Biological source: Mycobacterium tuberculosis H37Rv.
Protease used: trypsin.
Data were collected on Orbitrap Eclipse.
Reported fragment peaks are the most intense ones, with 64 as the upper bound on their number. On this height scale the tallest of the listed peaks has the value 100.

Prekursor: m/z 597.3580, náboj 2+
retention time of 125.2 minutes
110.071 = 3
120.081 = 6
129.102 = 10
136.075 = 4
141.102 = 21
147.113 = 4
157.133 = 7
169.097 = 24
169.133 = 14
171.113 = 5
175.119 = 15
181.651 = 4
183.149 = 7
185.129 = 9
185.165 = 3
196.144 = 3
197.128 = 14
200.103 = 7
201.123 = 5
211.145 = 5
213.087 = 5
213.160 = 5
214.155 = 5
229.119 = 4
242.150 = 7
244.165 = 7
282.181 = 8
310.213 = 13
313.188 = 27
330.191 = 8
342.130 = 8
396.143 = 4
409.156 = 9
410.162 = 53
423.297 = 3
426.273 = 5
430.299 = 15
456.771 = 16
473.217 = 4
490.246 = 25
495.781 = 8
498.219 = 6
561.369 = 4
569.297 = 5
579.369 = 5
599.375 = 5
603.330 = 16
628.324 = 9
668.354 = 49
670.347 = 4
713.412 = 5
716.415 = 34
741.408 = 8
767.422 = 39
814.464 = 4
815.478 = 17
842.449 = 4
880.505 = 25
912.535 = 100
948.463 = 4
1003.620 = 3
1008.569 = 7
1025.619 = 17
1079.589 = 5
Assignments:
175.119: y1 +R
490.246: y4 +PSM
603.330: y5 +L
716.415: y6 +L
815.478: y7 +V
912.535: y8 +P
456.771: y8++
1025.619: y9 +L
169.097: b2 +AP
282.181: b3 +L
473.217: y4-NH3
141.102: a2
310.213: internal LPV
423.297: internal LPVL
Proposed peptide: APLPVLLPSMR
Confidence in the match: confident
Could also be: none found
Backbone bonds with an ion: 7 of 10
Protein match: Mycofactocin precursor peptide peptidase (mftE, P9WP59)
Residues: 190-200
Taxon: Mycobacterium tuberculosis
Precursor neutral mass: 1192.701 Da
Stretches of unproven order: A1-P2, P8-M10
Likely interfering peptide: IAQLVAGAFFR (2+, m/z 596.85): b2 185.129, b3 313.188, b4 426.273, y6 668.354, y7 767.422, y8 880.505, y9 1008.569